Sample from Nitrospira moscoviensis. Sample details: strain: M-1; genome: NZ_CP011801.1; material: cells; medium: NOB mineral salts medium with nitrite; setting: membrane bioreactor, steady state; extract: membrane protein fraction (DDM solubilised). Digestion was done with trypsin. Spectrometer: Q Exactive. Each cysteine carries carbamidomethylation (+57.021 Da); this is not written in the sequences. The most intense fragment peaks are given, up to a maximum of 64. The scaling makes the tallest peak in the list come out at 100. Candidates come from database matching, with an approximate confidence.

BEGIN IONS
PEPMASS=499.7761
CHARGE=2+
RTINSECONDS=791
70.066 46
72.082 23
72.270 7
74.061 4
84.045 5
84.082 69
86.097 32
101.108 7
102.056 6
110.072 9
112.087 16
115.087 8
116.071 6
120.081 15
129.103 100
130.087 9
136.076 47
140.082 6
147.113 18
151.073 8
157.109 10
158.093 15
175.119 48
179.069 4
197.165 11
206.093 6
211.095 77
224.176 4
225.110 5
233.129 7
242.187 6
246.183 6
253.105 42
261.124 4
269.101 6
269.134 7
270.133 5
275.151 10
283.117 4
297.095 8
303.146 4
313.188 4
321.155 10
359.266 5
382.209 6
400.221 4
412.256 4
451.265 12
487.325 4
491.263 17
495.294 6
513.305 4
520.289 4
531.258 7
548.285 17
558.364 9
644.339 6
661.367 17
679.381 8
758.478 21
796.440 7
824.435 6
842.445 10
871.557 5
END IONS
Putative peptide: RYVELYR (0.99)
Modified residues: none
Theoretical neutral mass: 997.5345 Da
Intensity explained: 35%
Bonds covered: 5 of 6
From protein: Glycogen synthase (glgA, A0A0K2GFS6)
Position in protein: 485-491
Order not fixed by the main ion series: V3-E4
Fragment annotation: immonium V at 72.082, immonium E-H2O at 84.045, immonium L/I at 86.097, immonium E at 102.056, immonium R-NH3 at 112.087, immonium Y at 136.076, y1-H2O at 157.109, y1-NH3 at 158.093, y1 at 175.119, b2-NH3 at 303.146, y2-NH3 at 321.155, y3 at 451.265, parent-NH3++ at 491.263, a4 at 520.289, b4-NH3 at 531.258, b4 at 548.285, b5-NH3 at 644.339, b5 at 661.367, y5 at 679.381, a6 at 796.440, b6 at 824.435, y6 at 842.445
Apparently also in the isolation window: KITVAGALVK/2 at m/z 500.33, with y1 at 147.113, b2 at 242.187, y2 at 246.183, y3 at 359.266, y5 at 487.325, y6 at 558.364, y8 at 758.478